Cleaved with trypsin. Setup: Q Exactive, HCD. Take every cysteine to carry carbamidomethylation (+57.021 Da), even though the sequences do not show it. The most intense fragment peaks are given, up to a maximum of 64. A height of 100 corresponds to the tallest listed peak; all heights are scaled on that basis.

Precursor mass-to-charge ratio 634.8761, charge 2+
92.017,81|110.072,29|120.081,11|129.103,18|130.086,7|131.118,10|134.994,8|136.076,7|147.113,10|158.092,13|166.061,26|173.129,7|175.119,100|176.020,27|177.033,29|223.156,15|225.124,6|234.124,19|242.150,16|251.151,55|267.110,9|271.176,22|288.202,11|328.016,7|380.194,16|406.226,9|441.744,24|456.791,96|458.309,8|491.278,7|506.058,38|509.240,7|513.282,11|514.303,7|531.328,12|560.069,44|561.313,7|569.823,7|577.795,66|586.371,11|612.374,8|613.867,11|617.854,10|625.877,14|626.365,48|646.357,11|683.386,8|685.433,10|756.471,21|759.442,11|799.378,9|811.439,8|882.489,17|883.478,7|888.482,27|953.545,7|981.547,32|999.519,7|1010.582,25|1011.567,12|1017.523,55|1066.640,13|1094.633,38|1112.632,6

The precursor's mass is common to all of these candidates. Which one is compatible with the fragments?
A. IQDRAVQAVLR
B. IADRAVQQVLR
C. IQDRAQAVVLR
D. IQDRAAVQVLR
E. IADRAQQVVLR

Candidate A. How many b and y ions match? 18 for A, 8 for B, 13 for C, 13 for D and 7 for E.

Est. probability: 99%
Fragment ions:
175.119 y1
288.202 y2
458.309 y4
586.371 y5
685.433 y6
756.471 y7
456.791 y8^2+
514.303 y9^2+
242.150 b2
513.282 b4
683.386 b6
811.439 b7
406.226 b7^2+
882.489 b8
441.744 b8^2+
981.547 b9
491.278 b9^2+
1094.633 b10
158.092 y1-NH3
271.176 y2-NH3
1010.582 y9-NH3
569.823 y10-NH3^2+
225.124 b2-NH3
1066.640 a10
625.877 prec-H2O^2+
626.365 prec-NH3^2+